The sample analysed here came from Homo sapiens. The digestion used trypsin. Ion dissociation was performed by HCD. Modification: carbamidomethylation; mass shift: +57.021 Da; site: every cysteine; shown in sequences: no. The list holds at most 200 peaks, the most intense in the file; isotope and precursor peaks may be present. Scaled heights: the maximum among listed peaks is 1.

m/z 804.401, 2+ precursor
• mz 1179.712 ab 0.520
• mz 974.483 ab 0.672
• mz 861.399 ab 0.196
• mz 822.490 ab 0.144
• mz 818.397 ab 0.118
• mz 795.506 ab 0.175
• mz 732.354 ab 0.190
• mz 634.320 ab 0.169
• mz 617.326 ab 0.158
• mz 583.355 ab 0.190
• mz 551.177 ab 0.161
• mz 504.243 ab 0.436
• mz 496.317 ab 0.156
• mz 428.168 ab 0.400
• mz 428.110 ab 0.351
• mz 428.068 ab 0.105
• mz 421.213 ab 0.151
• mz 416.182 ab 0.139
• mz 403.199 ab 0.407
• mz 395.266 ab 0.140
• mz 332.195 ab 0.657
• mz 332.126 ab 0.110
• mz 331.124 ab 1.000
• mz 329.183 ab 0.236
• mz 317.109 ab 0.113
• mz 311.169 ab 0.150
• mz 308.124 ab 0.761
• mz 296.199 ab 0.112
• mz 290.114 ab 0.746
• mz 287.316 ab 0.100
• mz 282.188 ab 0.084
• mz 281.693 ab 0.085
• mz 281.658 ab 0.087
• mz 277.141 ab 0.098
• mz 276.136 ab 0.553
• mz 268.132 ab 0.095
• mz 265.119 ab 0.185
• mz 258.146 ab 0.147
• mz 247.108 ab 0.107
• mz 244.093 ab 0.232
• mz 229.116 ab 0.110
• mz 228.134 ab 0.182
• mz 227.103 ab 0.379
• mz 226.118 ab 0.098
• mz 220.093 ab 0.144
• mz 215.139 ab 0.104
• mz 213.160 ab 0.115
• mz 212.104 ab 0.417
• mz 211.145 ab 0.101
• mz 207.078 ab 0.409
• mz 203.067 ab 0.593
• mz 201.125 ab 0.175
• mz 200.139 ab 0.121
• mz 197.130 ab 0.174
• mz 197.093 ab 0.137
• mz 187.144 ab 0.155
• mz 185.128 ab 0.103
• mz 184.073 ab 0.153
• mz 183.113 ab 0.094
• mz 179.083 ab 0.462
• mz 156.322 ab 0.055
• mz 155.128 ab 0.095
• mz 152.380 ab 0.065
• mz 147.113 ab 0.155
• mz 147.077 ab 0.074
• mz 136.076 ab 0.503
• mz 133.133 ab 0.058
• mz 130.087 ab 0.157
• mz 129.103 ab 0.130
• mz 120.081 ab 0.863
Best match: (carb)-YTLNVLEDLGDGQK
Estimated confidence: confident
Molecular formula: C69H110N18O26; Share of listed intensity explained: 40%; Cleavages seen: 10 of 13; Source protein: Plastin-3 (PLS3, P13797); Protein's organism: Homo sapiens; Neutral mass: 1606.787 Da; Stretches of unproven order: N4-V5, G10-D11, G12-Q13
Marked peaks:
129.103,y1-H2O
130.087,y1-NH3
136.076,Imm-Y
147.113,y1
179.083,a1
207.078,b1
258.146,y2-NH3
290.114,b2-H2O
308.124,b2
329.183,int. TLN
332.195,y3
403.199,b3-H2O
421.213,b3
504.243,y5
617.326,y6
634.320,b5
732.354,y7
861.399,y8
974.483,y9